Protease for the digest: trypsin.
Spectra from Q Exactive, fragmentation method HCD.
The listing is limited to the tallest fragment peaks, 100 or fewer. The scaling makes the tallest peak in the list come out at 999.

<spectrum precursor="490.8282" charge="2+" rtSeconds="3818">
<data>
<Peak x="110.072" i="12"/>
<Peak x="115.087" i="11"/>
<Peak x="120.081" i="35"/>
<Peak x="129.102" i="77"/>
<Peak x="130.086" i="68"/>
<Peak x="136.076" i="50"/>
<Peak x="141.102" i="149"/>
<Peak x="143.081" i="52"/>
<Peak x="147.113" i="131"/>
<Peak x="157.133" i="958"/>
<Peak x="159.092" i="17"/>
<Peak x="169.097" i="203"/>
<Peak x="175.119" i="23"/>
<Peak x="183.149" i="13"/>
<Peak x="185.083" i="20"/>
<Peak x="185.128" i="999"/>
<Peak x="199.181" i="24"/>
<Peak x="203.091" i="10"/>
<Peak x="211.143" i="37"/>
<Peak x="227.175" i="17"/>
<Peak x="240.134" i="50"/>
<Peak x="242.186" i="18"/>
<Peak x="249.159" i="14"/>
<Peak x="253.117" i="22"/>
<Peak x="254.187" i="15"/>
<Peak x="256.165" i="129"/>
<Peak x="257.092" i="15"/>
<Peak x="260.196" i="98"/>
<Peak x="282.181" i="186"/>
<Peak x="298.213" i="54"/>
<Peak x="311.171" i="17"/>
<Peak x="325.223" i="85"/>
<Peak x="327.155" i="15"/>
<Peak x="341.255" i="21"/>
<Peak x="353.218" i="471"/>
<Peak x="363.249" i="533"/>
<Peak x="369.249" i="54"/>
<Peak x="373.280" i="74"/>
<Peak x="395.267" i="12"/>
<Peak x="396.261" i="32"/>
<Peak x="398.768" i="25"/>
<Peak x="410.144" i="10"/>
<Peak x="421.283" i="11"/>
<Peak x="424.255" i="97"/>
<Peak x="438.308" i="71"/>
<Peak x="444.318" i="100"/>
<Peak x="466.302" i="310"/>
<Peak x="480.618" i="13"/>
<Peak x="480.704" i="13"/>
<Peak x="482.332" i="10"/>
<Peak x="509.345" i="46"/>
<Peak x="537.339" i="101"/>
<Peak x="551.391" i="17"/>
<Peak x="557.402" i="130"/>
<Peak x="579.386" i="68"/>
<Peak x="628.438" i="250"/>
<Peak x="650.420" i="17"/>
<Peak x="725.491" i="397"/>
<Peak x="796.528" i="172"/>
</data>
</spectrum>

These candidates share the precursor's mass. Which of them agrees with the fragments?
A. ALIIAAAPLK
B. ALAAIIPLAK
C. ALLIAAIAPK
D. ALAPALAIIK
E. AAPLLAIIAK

D - ALAPALAIIK.

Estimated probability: 99%
What each peak is: 147.113 [y_1]; 260.196 [y_2]; 373.280 [y_3]; 444.318 [y_4]; 557.402 [y_5]; 628.438 [y_6]; 725.491 [y_7]; 363.249 [y_7++]; 796.528 [y_8]; 398.768 [y_8++]; 185.128 [b_2]; 256.165 [b_3]; 353.218 [b_4]; 424.255 [b_5]; 537.339 [b_6]; 129.102 [y_1-H2O]; 130.086 [y_1-NH3]; 242.186 [y_2-H2O]; 157.133 [a_2]; 325.223 [a_4]; 396.261 [a_5]; 509.345 [a_6]; 141.102 [int AP-CO]; 169.097 [int AP]; 199.181 [int II-CO]; 227.175 [int II]; 240.134 [int APA]; 282.181 [int LAP]; 298.213 [int LAI]; 369.249 [int ALAI]; 466.302 [int PALAI]; 579.386 [int PALAII]